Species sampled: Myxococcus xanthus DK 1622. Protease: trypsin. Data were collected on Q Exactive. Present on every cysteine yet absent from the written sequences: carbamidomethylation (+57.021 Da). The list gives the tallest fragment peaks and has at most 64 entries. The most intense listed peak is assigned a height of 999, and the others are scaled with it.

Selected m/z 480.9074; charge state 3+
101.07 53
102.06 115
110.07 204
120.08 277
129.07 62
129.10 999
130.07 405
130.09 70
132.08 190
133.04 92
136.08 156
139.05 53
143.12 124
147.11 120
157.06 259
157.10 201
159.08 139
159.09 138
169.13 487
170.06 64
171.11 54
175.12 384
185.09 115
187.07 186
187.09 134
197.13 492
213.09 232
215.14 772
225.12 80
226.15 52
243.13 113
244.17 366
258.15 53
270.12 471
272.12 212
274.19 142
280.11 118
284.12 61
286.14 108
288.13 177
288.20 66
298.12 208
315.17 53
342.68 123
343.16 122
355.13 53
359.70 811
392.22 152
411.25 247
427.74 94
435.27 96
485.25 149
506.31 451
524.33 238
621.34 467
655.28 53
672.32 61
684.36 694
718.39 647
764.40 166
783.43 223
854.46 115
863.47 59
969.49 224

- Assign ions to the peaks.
  175.12: y1; 274.19: y2; 411.25: y3; 524.33: y4; 684.36: y5; 342.68: y5^2; 783.43: y6; 392.22: y6^2; 854.46: y7; 427.74: y7^2; 969.49: y8; 485.25: y8^2; 298.12: b2-H2O; 102.06: a1; 288.13: a2; 272.12: internal GVD; 286.14: internal VDA; 343.16: internal GVDA; 110.07: H immonium; 133.04: C(cam) immonium; 159.09: W immonium

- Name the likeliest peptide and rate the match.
  EWGVDAVCLHVR
Certainty: firm

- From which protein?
  Acetyltransferase, GNAT family (MXAN_0112, Q1DG28), residues 125 to 136.

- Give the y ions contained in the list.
  y1, y2, y3, y4, y5, y6, y7 and y8.

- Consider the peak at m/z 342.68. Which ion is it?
  What appears at m/z 342.68 is y5^2, namely the last 5 residues (CLHVR), charge 2+.